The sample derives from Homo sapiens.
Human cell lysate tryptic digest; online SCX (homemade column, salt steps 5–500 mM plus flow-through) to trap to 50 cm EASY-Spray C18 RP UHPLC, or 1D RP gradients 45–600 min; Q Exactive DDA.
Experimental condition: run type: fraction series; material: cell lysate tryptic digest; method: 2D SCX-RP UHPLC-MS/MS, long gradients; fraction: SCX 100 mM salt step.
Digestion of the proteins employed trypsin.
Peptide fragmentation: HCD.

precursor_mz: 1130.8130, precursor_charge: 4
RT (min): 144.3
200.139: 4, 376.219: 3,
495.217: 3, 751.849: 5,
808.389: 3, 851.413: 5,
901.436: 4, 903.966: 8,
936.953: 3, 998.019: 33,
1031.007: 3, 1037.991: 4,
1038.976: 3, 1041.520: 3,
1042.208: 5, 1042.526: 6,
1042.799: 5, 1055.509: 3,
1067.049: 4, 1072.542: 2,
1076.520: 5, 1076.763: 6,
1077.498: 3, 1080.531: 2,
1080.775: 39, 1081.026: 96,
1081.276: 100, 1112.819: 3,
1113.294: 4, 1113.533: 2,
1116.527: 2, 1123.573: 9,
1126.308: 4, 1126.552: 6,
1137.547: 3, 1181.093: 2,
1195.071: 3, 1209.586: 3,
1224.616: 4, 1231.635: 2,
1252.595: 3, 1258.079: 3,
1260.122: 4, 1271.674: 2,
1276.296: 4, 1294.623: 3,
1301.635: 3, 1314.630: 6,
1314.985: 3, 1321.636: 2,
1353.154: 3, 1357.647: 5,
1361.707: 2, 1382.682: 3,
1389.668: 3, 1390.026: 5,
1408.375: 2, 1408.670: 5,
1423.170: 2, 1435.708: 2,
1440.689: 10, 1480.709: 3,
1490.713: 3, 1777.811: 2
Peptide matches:
- AKPGPQDTVERPFYDLWASDNPLDRPLVGQDEFFLEQTK via the M+1 peak [0.90]
Formula: C205H304N52O64 | Source protein: Ribosome biogenesis protein NOP53 (NOP53, Q9NZM5) | Organism: Homo sapiens | Precursor neutral mass: 4519.223 Da (M+1 peak) | Order taken from the database: A1-K2, G4-D15, N21-D24, R25-L27, V28-D31, E32-E36, Q37-K39
Peak assignments: 376.219 (y3+), 1041.520 (y8+), 1440.689 (y12+), 903.966 (y15++), 1123.573 (y19++), 1181.093 (y20++), 1224.616 (y21++), 1260.122 (y22++), 1353.154 (y23++), 1408.375 (y36+++), 1080.775 (y37++++), 200.139 (b2+), 851.413 (b15++), 1137.547 (b20++), 1126.308 (precursor-NH3++++), 1042.526 (y8+ isotope), 1081.026 (y37++++ isotope), 1081.276 (y37++++ 2nd isotope), 1126.552 (precursor-NH3++++ isotope)